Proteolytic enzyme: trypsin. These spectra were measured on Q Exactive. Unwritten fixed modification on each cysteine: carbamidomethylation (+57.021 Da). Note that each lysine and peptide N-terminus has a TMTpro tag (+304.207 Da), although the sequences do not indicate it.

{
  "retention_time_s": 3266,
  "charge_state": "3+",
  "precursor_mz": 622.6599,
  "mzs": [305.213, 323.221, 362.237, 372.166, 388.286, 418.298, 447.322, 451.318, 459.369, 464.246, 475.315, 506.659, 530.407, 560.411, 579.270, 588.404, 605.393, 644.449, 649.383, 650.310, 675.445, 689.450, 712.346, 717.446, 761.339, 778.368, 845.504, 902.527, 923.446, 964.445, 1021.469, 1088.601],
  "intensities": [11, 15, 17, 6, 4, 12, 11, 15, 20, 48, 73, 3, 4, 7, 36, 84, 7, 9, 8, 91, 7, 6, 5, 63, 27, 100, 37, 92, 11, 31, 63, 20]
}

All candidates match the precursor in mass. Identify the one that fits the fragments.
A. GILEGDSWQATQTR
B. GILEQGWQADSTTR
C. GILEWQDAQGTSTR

GILEQGWQADSTTR, listed as B.

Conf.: 0.99
Peak labels:
mz,ion
464.25,y4
579.27,y5
650.31,y6
778.37,y7
964.45,y8
1021.47,y9
362.24,b1
475.32,b2
588.40,b3
717.45,b4
845.50,b5
902.53,b6
1088.60,b7
761.34,y7-NH3
447.32,a2
560.41,a3
689.45,a4
372.17,QGW internal
305.21,tag ion